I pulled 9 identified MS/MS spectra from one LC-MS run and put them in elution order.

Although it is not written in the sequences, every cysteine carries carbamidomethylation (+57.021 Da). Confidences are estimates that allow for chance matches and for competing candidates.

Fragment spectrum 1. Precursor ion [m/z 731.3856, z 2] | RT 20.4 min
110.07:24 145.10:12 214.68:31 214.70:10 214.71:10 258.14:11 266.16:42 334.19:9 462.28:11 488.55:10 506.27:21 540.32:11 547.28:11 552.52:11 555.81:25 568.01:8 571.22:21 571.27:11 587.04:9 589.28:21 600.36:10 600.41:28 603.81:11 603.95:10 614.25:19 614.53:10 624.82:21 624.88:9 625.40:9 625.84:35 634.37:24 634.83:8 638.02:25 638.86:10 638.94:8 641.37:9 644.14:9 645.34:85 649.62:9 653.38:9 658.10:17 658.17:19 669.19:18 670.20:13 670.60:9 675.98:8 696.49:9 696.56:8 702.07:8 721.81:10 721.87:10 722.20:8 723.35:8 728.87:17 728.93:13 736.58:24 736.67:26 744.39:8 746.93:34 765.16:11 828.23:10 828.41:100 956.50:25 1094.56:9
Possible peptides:
#1 TAPVHKPAAPSEEK (90%)
PTMs: none | Theoretical neutral mass: 1460.7623 Da | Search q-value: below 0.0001 | Source protein: Capping protein-inhibiting regulator of actin dynamics (Cracd, Q5PR69) | Protein positions: 1199-1212 | Taxon: Mus musculus | Neutral mass: 1460.757 Da
Peak annotations: 110.07 [H immonium], 145.10 [a2], 258.14 [y2-H2O], 334.19 [int PVH], 462.28 [int PVHK], 506.27 [b5], 547.28 [y10++], 571.27 [y5-H2O], 589.28 [y5], 634.37 [b6], 645.34 [y12++], 828.41 [y8], 956.50 [y9]

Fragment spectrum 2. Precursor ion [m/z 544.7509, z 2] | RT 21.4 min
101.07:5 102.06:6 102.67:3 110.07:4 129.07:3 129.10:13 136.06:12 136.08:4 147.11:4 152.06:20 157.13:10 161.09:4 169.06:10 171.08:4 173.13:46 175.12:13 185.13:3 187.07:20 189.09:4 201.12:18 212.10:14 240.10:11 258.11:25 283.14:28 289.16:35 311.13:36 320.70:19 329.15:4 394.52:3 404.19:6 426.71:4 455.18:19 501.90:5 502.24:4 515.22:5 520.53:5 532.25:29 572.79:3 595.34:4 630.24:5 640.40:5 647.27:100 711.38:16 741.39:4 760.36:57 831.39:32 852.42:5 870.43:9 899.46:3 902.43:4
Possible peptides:
#1 EGAALDQDNR (99%)
PTMs: none | Theoretical neutral mass: 1087.4894 Da | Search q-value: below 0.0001 | Source protein: Microtubule-associated protein 1A (Map1a, Q9QYR6) | Protein positions: 1533-1542 | Taxon: Mus musculus | Neutral mass: 1087.487 Da
Peak annotations: 101.07 [Q immonium], 102.06 [a1], 129.07 [int GA], 157.13 [int AL-CO], 169.06 [b2-H2O], 175.12 [y1], 185.13 [int AL], 187.07 [b2], 240.10 [b3-H2O], 258.11 [b3], 289.16 [y2], 311.13 [b4-H2O], 329.15 [b4], 404.19 [y3], 515.22 [y4-NH3], 532.25 [y4], 630.24 [y5-NH3], 647.27 [y5], 760.36 [y6], 831.39 [y7], 902.43 [y8]

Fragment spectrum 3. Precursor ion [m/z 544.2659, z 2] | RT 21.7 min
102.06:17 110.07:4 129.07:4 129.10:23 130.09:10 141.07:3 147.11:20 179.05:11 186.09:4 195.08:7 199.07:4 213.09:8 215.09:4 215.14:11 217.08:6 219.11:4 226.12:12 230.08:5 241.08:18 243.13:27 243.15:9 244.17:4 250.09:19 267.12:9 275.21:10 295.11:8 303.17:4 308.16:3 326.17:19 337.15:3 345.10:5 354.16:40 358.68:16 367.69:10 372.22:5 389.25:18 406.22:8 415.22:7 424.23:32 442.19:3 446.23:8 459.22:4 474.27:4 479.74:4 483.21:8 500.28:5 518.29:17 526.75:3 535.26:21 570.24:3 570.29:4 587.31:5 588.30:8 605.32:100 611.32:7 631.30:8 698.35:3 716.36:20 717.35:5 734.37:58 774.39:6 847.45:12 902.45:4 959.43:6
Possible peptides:
#1 [Gln->pyro-Glu]-QELESENKK (99%)
PTMs: cyclisation to pyroglutamate on the N-terminus | Theoretical neutral mass: 1086.5193 Da | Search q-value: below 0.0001 | Neutral mass: 1086.517 Da
Peak annotations: 102.06 [E immonium], 129.10 [y1-H2O], 130.09 [y1-NH3], 147.11 [y1], 199.07 [int ES-H2O], 213.09 [a2], 215.14 [int EL-CO], 217.08 [int ES], 241.08 [b2], 243.13 [int EL], 243.15 [int NK], 275.21 [y2], 303.17 [y5++], 326.17 [a3], 354.16 [b3], 358.68 [y6-H2O++], 367.69 [y6++], 372.22 [y3-NH3], 389.25 [y3], 415.22 [y7-H2O++], 424.23 [y7++], 459.22 [int SENK], 479.74 [y8-H2O++], 483.21 [b4], 500.28 [y4-H2O], 518.29 [y4], 535.26 [prec-H2O++], 570.24 [b5], 587.31 [y5-H2O], 588.30 [y5-NH3], 605.32 [y5], 716.36 [y6-H2O], 734.37 [y6], 847.45 [y7]

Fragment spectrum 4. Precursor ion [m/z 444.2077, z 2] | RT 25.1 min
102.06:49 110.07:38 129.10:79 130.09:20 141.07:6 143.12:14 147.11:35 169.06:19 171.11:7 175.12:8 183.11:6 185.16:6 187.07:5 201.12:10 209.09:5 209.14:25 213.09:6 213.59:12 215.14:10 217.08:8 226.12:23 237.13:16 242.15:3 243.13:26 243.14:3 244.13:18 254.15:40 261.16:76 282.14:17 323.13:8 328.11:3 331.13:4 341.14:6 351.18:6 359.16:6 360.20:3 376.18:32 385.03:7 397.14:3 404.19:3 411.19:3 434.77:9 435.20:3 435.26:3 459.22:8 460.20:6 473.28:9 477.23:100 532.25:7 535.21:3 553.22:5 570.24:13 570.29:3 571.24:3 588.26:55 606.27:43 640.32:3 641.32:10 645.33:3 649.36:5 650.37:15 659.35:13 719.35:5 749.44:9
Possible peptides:
#1 [Gln->pyro-Glu]-QGLETDNK (99%)
PTMs: cyclisation to pyroglutamate on the N-terminus | Theoretical neutral mass: 886.4032 Da | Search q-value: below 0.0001 | Source protein: Myosin-10 (Myh10, Q61879) | Protein positions: 1227-1234 | Taxon: Mus musculus | Neutral mass: 886.401 Da
Peak annotations: 102.06 [E immonium], 129.10 [y1-H2O], 130.09 [y1-NH3], 141.07 [a2], 143.12 [int GL-CO], 147.11 [y1], 169.06 [b2], 171.11 [int GL], 215.14 [int LE-CO], 217.08 [int TD], 243.13 [int LE], 243.14 [y2-H2O], 244.13 [y2-NH3], 254.15 [a3], 261.16 [y2], 282.14 [b3], 331.13 [int TDN], 351.18 [y6-H2O++], 359.16 [y3-NH3], 376.18 [y3], 411.19 [b4], 435.20 [prec-H2O++], 459.22 [y4-H2O], 460.20 [y4-NH3], 477.23 [y4], 588.26 [y5-H2O], 606.27 [y5], 719.35 [y6]

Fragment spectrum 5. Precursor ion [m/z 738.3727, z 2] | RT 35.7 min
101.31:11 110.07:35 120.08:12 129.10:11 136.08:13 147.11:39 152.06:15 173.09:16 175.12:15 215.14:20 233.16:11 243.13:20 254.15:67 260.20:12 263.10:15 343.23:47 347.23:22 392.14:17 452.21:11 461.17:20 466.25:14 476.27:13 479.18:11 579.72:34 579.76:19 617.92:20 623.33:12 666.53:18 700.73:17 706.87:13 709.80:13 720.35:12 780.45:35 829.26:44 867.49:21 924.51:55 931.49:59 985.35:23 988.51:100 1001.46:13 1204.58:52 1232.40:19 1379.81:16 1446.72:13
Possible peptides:
#1 ATVSEGPSASVM[Oxidation]PVK (90%)
PTMs: oxidation on M12 | Theoretical neutral mass: 1474.7337 Da | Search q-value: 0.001 | Source protein: Phosphatidylinositol 4-phosphate 5-kinase type-1 alpha (Pip5k1a, P70182) | Protein positions: 33-47 | Taxon: Mus musculus | Neutral mass: 1474.731 Da
Peak annotations: 129.10 [y1-H2O], 147.11 [y1], 173.09 [b2], 254.15 [b3-H2O], 343.23 [y3], 466.25 [y9++], 867.49 [y9-CH4SO], 924.51 [y10-CH4SO], 931.49 [y9], 988.51 [y10], 1204.58 [y12]

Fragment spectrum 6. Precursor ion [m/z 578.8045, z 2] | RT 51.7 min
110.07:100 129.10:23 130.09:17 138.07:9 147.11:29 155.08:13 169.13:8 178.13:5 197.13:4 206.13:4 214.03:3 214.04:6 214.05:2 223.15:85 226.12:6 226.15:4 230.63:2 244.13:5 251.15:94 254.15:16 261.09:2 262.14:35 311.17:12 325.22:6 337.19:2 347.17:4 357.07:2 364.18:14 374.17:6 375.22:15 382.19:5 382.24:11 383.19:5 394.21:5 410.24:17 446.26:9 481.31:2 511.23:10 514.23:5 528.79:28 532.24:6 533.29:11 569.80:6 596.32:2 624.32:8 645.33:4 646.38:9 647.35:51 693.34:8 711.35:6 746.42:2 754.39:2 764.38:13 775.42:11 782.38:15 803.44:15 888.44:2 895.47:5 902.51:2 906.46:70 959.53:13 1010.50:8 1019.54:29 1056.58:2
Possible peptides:
#1 HLMELSALDK (99%)
PTMs: none | Theoretical neutral mass: 1155.5958 Da | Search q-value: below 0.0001 | Source protein: ATP-dependent DNA/RNA helicase DHX36 (Dhx36, Q8VHK9) | Protein positions: 666-675 | Taxon: Mus musculus | Neutral mass: 1155.594 Da
Peak annotations: 110.07 [H immonium], 129.10 [y1-H2O], 130.09 [y1-NH3], 147.11 [y1], 223.15 [a2], 244.13 [y2-H2O], 251.15 [b2], 261.09 [int ME], 262.14 [y2], 347.17 [b6-H2O++], 364.18 [b3-H2O], 374.17 [int LME], 375.22 [y3], 382.19 [b3], 446.26 [y4], 511.23 [b4], 533.29 [y5], 569.80 [prec-H2O++], 596.32 [a5], 624.32 [b5], 646.38 [y6], 693.34 [b6-H2O], 711.35 [b6], 754.39 [a7], 764.38 [b7-H2O], 775.42 [y7], 782.38 [b7], 888.44 [y8-H2O], 895.47 [b8], 906.46 [y8], 1010.50 [b9], 1019.54 [y9]

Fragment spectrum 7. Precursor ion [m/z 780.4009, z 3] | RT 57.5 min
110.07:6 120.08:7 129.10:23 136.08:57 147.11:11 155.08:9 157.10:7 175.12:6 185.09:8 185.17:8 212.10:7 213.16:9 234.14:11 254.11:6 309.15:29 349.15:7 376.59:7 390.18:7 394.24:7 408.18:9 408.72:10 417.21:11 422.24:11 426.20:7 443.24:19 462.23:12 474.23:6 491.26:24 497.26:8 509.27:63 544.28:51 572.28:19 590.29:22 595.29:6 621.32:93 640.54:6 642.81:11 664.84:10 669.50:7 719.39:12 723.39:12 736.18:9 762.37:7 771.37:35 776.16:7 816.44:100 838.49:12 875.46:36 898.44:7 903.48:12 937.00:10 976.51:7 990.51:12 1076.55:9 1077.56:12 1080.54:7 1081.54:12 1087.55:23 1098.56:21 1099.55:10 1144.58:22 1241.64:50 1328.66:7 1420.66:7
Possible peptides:
#1 QLGYQPPNLSPGPSSPPTVSTSK (99%)
PTMs: none | Theoretical neutral mass: 2338.1805 Da | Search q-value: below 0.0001 | Source protein: Ribonuclease P protein subunit p25 (Rpp25, Q91WE3) | Protein positions: 148-170 | Taxon: Mus musculus | Neutral mass: 2338.181 Da
Peak annotations: 129.10 [y1-H2O], 136.08 [Y immonium], 147.11 [y1], 155.08 [int PG], 157.10 [int SP-CO], 185.09 [int SP], 212.10 [int PN], 234.14 [y2], 309.15 [int PPN], 349.15 [int GYQ], 408.72 [y8++], 422.24 [int PPNL], 426.20 [int PGPSS], 443.24 [y9-H2O++], 462.23 [b4], 509.27 [int PPNLS], 544.28 [y11++], 572.28 [b5-H2O], 590.29 [b5], 621.32 [y13++], 664.84 [y14++], 719.39 [y7], 816.44 [y8], 875.46 [y18++], 898.44 [b8], 903.48 [y9], 990.51 [y10], 1087.55 [y11], 1098.56 [b10], 1144.58 [y12], 1241.64 [y13], 1328.66 [y14]

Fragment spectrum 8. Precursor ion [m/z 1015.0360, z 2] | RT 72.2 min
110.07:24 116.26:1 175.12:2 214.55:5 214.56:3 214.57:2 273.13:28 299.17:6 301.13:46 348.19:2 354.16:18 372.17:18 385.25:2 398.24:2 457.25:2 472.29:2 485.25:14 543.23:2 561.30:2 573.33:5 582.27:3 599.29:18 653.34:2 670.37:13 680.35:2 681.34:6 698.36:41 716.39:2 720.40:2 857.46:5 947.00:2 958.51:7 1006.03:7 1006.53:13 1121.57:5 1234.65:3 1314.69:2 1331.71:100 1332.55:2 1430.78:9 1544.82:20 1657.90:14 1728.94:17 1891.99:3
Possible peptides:
#1 HYALNVPLYTHFTSPIR (99%)
PTMs: none | Theoretical neutral mass: 2028.0581 Da | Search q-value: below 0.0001 | Source protein: DIS3-like exonuclease 2 (Dis3l2, Q8CI75) | Protein positions: 686-702 | Taxon: Mus musculus | Neutral mass: 2028.057 Da
Peak annotations: 110.07 [H immonium], 175.12 [y1], 273.13 [a2], 299.17 [int ALN], 301.13 [b2], 348.19 [int YAL], 354.16 [b3-H2O], 372.17 [b3], 385.25 [y3], 398.24 [int ALNV], 457.25 [a4], 472.29 [y4], 485.25 [b4], 573.33 [y5], 582.27 [b5-NH3], 599.29 [b5], 670.37 [a6], 680.35 [b6-H2O], 681.34 [b6-NH3], 698.36 [b6], 720.40 [y6], 857.46 [y7], 958.51 [y8], 1006.03 [prec-H2O++], 1006.53 [prec-NH3++], 1121.57 [y9], 1234.65 [y10], 1314.69 [y11-NH3], 1331.71 [y11], 1430.78 [y12], 1544.82 [y13], 1657.90 [y14], 1728.94 [y15], 1891.99 [y16]

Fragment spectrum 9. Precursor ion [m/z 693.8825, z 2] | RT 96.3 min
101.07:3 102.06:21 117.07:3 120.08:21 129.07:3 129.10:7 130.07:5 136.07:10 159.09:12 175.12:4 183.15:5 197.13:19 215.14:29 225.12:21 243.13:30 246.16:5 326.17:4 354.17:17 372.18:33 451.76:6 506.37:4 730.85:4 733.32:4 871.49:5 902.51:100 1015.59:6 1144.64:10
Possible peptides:
#1 EIEIPLGELFAR (90%)
PTMs: none | Theoretical neutral mass: 1385.7555 Da | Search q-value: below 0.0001 | Source protein: F-box only protein 41 (Fbxo41, Q6NS60) | Protein positions: 147-158 | Taxon: Mus musculus | Neutral mass: 1385.750 Da
Peak annotations: 102.06 [a1], 120.08 [F immonium], 175.12 [y1], 215.14 [a2], 225.12 [b2-H2O], 243.13 [b2], 246.16 [y2], 354.17 [b3-H2O], 372.18 [b3], 451.76 [y8++], 902.51 [y8], 1015.59 [y9], 1144.64 [y10]

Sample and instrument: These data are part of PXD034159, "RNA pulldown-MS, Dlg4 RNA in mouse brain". Material from Mus musculus was analysed. Conditions of this sample: material: brain lysate; extract: RNA pulldown eluate (biotin elution). Protein cleavage by trypsin. Acquisition instrument: Q Exactive HF.